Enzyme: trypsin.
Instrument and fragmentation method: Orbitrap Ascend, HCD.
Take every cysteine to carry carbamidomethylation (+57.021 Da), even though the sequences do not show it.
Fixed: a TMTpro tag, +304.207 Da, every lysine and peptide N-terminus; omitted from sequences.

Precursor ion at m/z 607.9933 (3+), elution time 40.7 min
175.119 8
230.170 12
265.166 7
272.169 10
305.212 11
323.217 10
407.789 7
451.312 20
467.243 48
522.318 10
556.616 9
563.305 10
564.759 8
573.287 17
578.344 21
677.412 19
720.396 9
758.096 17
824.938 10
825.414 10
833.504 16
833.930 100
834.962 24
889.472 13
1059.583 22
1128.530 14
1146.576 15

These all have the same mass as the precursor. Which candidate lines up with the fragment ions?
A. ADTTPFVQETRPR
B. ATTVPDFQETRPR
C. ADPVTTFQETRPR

ATTVPDFQETRPR, option B. The counts of b and y ions that match are 3 for A, 7 for B and 4 for C.

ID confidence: 99%
Fragment matches: y1+ at 175.119; y4++ at 265.166; y2+ at 272.169; cleaved tag at 305.212; y7++ at 467.243; y9++ at 573.287; b3+ at 578.344; b4+ at 677.412; y9-NH3+ at 1128.530